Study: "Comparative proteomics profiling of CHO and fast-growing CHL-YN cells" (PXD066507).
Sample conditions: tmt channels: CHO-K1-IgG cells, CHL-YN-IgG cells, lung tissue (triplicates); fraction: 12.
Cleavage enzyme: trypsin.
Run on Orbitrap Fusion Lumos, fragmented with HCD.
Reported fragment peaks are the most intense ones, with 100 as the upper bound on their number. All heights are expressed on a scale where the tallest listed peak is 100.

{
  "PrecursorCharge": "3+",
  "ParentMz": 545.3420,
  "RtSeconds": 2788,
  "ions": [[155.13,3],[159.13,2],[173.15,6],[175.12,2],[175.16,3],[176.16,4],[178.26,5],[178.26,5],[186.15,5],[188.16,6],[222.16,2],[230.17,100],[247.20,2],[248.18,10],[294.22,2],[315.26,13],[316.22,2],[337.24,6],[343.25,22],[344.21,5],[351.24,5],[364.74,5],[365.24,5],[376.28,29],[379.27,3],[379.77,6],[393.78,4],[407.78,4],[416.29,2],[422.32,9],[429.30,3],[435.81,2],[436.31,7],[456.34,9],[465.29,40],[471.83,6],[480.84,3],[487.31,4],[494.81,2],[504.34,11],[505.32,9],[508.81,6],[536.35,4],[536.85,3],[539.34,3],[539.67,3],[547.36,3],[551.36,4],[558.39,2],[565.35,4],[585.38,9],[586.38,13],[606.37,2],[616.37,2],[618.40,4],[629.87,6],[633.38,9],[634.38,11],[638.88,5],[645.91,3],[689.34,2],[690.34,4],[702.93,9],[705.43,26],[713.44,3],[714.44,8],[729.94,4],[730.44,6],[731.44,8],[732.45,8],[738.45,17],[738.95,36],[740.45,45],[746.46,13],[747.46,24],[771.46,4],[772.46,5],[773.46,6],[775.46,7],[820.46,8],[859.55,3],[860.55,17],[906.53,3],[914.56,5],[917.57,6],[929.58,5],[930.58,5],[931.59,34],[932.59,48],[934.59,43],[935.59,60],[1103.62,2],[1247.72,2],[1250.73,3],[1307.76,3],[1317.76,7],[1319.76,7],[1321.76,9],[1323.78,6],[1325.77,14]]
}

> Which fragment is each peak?
230.17 (intact tag), 465.29 (b4²⁺), 376.28 (y1), 705.43 (y4), 505.32 (y2), 820.46 (y5), 508.81 (b5²⁺), 629.87 (b7²⁺), 344.21 (b1), 351.24 (b2²⁺), 930.58 (b4 13C), 929.58 (b4), 618.40 (y3), 407.78 (b3²⁺), 565.35 (b6²⁺), 487.31 (y2-H2O), 539.67 (p-NH3³⁺), 539.34 (p-H2O³⁺), 645.91 (y7²⁺), 316.22 (a1)

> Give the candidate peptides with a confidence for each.
[TMT6plex]-NK[TMT6plex]LDSLEK[TMT6plex] - highly likely; or [TMT6plex]-K[TMT6plex]NLDSLEK[TMT6plex] - less likely
The fragments do not clearly separate these candidates.

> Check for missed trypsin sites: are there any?
Cleavage was missed after K2, for a total of 1.

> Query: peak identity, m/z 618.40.
The ion y3 accounts for m/z 618.40: the last 3 residues (LEK), charge 1+.

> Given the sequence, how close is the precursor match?
Using the theoretical m/z of 545.3412, one obtains an error of +1.4 ppm.